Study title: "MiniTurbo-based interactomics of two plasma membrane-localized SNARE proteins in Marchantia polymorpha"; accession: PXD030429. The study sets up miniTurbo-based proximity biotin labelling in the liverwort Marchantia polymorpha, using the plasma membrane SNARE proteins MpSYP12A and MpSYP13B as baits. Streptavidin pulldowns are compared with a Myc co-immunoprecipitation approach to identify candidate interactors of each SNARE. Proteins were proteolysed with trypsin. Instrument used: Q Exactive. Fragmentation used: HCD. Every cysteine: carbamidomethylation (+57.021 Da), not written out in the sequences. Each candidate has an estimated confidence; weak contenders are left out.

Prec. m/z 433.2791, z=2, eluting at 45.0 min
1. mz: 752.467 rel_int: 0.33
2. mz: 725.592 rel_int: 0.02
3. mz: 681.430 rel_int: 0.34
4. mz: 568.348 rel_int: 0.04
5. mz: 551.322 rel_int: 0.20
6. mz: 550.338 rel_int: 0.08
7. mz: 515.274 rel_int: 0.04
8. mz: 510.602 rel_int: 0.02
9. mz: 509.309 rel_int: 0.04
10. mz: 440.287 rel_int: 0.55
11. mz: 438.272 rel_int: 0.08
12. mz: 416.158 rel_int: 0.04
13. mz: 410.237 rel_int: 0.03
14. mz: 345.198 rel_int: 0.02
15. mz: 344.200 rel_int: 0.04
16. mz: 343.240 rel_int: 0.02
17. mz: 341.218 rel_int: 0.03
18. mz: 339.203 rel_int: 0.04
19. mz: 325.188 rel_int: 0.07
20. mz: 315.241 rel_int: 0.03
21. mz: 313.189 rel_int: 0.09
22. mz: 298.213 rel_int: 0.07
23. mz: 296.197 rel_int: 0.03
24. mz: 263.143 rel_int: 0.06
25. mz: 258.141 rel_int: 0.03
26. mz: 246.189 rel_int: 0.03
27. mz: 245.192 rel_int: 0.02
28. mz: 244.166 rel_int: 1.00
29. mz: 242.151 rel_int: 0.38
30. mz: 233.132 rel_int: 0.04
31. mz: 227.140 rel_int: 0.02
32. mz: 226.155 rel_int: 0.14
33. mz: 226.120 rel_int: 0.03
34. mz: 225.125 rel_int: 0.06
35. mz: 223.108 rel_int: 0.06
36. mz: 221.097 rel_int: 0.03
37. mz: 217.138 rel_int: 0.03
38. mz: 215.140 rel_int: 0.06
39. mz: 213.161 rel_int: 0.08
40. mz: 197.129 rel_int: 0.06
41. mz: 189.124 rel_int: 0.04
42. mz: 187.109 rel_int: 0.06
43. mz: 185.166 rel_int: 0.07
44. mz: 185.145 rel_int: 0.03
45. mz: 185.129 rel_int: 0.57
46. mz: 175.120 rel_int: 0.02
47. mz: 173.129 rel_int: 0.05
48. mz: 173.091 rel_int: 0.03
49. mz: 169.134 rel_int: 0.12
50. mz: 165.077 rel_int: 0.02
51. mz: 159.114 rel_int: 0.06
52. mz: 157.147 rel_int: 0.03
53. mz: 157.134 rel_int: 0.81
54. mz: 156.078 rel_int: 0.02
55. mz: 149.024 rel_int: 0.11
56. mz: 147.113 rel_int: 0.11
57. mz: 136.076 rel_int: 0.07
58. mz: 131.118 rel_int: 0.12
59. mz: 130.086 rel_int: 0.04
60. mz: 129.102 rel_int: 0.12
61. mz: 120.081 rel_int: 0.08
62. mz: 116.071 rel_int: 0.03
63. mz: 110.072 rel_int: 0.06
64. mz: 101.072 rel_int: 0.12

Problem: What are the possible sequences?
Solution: LALQPVPK
ID confidence: 0.99

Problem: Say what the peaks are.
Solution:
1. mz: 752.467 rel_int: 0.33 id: y7
2. mz: 725.592 rel_int: 0.02 id: n/a
3. mz: 681.430 rel_int: 0.34 id: y6
4. mz: 568.348 rel_int: 0.04 id: y5
5. mz: 551.322 rel_int: 0.20 id: y5-NH3
6. mz: 550.338 rel_int: 0.08 id: n/a
7. mz: 515.274 rel_int: 0.04 id: n/a
8. mz: 510.602 rel_int: 0.02 id: n/a
9. mz: 509.309 rel_int: 0.04 id: n/a
10. mz: 440.287 rel_int: 0.55 id: y4
11. mz: 438.272 rel_int: 0.08 id: internal LQPV
12. mz: 416.158 rel_int: 0.04 id: n/a
13. mz: 410.237 rel_int: 0.03 id: internal ALQP
14. mz: 345.198 rel_int: 0.02 id: n/a
15. mz: 344.200 rel_int: 0.04 id: n/a
16. mz: 343.240 rel_int: 0.02 id: n/a
17. mz: 341.218 rel_int: 0.03 id: y6++
18. mz: 339.203 rel_int: 0.04 id: internal LQP
19. mz: 325.188 rel_int: 0.07 id: internal QPV
20. mz: 315.241 rel_int: 0.03 id: n/a
21. mz: 313.189 rel_int: 0.09 id: internal ALQ
22. mz: 298.213 rel_int: 0.07 id: b3
23. mz: 296.197 rel_int: 0.03 id: n/a
24. mz: 263.143 rel_int: 0.06 id: n/a
25. mz: 258.141 rel_int: 0.03 id: n/a
26. mz: 246.189 rel_int: 0.03 id: n/a
27. mz: 245.192 rel_int: 0.02 id: n/a
28. mz: 244.166 rel_int: 1.00 id: y2
29. mz: 242.151 rel_int: 0.38 id: internal LQ
30. mz: 233.132 rel_int: 0.04 id: n/a
31. mz: 227.140 rel_int: 0.02 id: y2-NH3
32. mz: 226.155 rel_int: 0.14 id: y2-H2O
33. mz: 226.120 rel_int: 0.03 id: internal QP
34. mz: 225.125 rel_int: 0.06 id: n/a
35. mz: 223.108 rel_int: 0.06 id: n/a
36. mz: 221.097 rel_int: 0.03 id: n/a
37. mz: 217.138 rel_int: 0.03 id: n/a
38. mz: 215.140 rel_int: 0.06 id: n/a
39. mz: 213.161 rel_int: 0.08 id: n/a
40. mz: 197.129 rel_int: 0.06 id: internal PV
41. mz: 189.124 rel_int: 0.04 id: n/a
42. mz: 187.109 rel_int: 0.06 id: n/a
43. mz: 185.166 rel_int: 0.07 id: n/a
44. mz: 185.145 rel_int: 0.03 id: n/a
45. mz: 185.129 rel_int: 0.57 id: b2
46. mz: 175.120 rel_int: 0.02 id: n/a
47. mz: 173.129 rel_int: 0.05 id: n/a
48. mz: 173.091 rel_int: 0.03 id: n/a
49. mz: 169.134 rel_int: 0.12 id: internal PV-CO
50. mz: 165.077 rel_int: 0.02 id: n/a
51. mz: 159.114 rel_int: 0.06 id: n/a
52. mz: 157.147 rel_int: 0.03 id: n/a
53. mz: 157.134 rel_int: 0.81 id: a2
54. mz: 156.078 rel_int: 0.02 id: n/a
55. mz: 149.024 rel_int: 0.11 id: n/a
56. mz: 147.113 rel_int: 0.11 id: y1
57. mz: 136.076 rel_int: 0.07 id: n/a
58. mz: 131.118 rel_int: 0.12 id: n/a
59. mz: 130.086 rel_int: 0.04 id: y1-NH3
60. mz: 129.102 rel_int: 0.12 id: y1-H2O
61. mz: 120.081 rel_int: 0.08 id: n/a
62. mz: 116.071 rel_int: 0.03 id: n/a
63. mz: 110.072 rel_int: 0.06 id: n/a
64. mz: 101.072 rel_int: 0.12 id: immonium Q